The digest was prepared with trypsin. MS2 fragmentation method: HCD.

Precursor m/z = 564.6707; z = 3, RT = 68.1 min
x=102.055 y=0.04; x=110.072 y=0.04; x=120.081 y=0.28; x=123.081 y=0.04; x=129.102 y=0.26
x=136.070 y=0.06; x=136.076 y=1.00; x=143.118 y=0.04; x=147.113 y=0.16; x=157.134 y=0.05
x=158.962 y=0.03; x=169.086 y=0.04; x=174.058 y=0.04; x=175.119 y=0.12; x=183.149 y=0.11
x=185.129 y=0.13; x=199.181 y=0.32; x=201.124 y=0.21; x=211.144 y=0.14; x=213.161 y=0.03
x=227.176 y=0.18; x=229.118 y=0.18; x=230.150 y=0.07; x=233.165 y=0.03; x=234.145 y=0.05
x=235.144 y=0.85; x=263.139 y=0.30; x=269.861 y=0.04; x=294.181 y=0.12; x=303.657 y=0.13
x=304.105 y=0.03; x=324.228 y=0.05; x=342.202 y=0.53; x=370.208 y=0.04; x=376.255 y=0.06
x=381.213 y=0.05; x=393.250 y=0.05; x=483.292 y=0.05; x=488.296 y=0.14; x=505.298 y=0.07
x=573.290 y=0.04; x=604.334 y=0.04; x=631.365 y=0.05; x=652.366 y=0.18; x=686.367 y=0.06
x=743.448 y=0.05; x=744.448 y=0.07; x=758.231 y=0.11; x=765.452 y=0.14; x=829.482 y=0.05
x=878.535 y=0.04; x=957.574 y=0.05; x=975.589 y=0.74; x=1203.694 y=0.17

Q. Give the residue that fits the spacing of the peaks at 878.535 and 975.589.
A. The residue matching the gap of 97.054 is proline (P), residue mass 97.053.

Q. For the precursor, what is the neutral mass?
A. Multiplying (m/z − 1.00728) by 3 gives a neutral mass of 1690.990 Da.

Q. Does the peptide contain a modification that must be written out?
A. No, nothing to report.

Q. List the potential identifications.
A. YVILDIPLLFETKK
Chance of being right: 99%

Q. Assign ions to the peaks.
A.
mz,ion
147.11,y1
376.26,y3
505.30,y4
652.37,y5
765.45,y6
878.54,y7
975.59,y8
488.30,y8^2
1203.69,y10
263.14,b2
604.33,b5
129.10,y1-18
957.57,y8-18
235.14,a2
183.15,IP-28 internal
199.18,IL-28 internal
201.12,LD-28 internal
211.14,IP internal
213.16,VI internal
227.18,IL internal
229.12,LD internal
230.15,TK internal
324.23,IPL internal
342.20,ILD internal
102.06,immonium E
120.08,immonium F
136.08,immonium Y

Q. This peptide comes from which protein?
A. Dephospho-CoA kinase domain-containing protein (DCAKD, Q8WVC6, Homo sapiens), residues 109 to 122.

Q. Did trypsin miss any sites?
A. Missed after K13; count 1.

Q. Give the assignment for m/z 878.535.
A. m/z 878.535: y7, the last 7 residues (LLFETKK), charge 1+.

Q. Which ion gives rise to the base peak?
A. The identity of the m/z 136.076 peak is immonium Y: the immonium ion of tyrosine.